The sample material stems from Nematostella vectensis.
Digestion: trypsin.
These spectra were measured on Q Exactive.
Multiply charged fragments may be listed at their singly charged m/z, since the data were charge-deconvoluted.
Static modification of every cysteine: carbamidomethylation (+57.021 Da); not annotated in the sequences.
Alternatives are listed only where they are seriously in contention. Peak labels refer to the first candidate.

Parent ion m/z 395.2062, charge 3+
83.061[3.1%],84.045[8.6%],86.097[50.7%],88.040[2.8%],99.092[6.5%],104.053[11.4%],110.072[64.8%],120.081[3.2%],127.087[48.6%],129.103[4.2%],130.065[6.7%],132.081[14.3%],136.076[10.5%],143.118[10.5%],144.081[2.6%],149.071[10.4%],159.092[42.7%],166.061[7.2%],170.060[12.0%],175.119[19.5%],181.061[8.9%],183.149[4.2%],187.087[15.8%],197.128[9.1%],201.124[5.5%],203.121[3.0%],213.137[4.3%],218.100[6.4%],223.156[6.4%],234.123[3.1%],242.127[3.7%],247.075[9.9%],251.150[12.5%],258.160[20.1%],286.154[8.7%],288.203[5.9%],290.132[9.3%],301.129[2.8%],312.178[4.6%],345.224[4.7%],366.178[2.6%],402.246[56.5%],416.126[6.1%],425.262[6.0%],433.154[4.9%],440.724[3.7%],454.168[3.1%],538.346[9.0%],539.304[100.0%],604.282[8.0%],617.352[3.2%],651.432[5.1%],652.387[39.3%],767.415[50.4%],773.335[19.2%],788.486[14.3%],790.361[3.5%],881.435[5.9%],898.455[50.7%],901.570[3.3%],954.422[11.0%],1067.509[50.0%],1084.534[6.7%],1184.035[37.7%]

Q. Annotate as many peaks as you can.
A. {"175.119": "y(1)+", "288.203": "y(2)+", "345.224": "y(3)+", "402.246": "y(4)+", "539.304": "y(5)+", "652.387": "y(6)+", "767.415": "y(7)+", "898.455": "y(8)+", "1084.534": "y(9)+", "286.154": "b(2)+", "881.435": "y(8)-NH3+", "440.724": "y(8)-H2O++", "1067.509": "y(9)-NH3+", "258.160": "a(2)+", "223.156": "int. IH-CO", "247.075": "int. MD", "251.150": "int. IH", "366.178": "int. DIH", "433.154": "int. WMD", "86.097": "Imm-L/I", "88.040": "Imm-D", "104.053": "Imm-M", "110.072": "Imm-H", "159.092": "Imm-W"}

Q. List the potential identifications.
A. VWMDIHGGIR
Confidence: high
Close rivals: n/a

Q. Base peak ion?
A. m/z 539.304 is due to y(5)+, that is, the last 5 residues (HGGIR), charge 1+.